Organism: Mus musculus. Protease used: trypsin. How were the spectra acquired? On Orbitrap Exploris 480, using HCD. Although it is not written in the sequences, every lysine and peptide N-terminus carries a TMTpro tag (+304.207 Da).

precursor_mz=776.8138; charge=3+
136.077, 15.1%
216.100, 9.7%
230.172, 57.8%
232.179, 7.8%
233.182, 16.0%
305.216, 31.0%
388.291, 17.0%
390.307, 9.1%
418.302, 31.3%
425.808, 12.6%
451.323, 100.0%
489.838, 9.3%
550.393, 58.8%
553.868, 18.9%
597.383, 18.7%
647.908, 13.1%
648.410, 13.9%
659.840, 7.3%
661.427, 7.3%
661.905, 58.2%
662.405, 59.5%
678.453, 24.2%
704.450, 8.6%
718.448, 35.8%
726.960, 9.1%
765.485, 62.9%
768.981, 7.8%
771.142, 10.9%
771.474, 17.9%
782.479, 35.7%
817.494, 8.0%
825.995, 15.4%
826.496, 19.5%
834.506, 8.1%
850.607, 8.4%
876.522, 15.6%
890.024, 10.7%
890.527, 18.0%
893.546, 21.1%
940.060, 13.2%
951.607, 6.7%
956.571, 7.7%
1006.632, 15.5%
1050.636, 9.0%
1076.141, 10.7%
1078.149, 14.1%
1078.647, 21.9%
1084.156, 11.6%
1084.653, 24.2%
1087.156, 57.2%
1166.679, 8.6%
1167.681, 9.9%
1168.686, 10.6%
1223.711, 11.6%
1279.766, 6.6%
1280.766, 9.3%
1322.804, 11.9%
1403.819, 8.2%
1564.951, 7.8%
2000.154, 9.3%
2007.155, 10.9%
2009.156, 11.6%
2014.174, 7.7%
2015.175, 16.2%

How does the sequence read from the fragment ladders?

The precursor has m/z 776.8138 and charge 3+, which gives a neutral mass of 2327.420 Da.

The y ions, taken from the C-terminus, build up from water plus a proton (19.018):
y1 451.323: +432.305 = K(+304.21)
y2 550.393: +99.070 = V
y3 678.453: +128.060 = Q
y4 765.485: +87.032 = S
y5 893.546: +128.061 = Q
y6 1006.632: +113.086 = L/I
End of the y ladder to MH+: 1321.79 = an unassigned stretch

We read the b series from the N-terminus, starting from a proton (1.007):
b1 418.302: +417.295 = L/I with the terminal +304.21
b2 850.607: +432.305 = K(+304.21)
b ion 1322.804: +472.197 = an unassigned stretch

These singly charged ions give only part of the sequence: LK[472.197 Da]LQSQVK. Each L may be isoleucine.

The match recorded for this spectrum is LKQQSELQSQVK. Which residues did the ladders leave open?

472.197: QQSE, 472.192 by calculation
Calculated mass 2327.399 Da; observed 2327.420 Da.

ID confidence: 0.99
Assignments:
* 216.100 = internal QS
* 305.216 = cleaved tag
* 390.307 = a1
* 418.302 = b1
* 425.808 = b2++
* 451.323 = y1
* 489.838 = b3++
* 550.393 = y2
* 553.868 = b4++
* 597.383 = b5++
* 661.427 = y3-NH3
* 661.905 = b6++
* 662.405 = b6++ iso1
* 678.453 = y3
* 718.448 = b7++
* 765.485 = y4
* 771.142 = prec-NH3+++
* 771.474 = prec-NH3+++ iso1
* 782.479 = b8++
* 825.995 = b9++
* 826.496 = b9++ iso1
* 850.607 = b2
* 876.522 = y5-NH3
* 890.024 = b10++
* 890.527 = b10++ iso1
* 893.546 = y5
* 1006.632 = y6
* 1322.804 = b6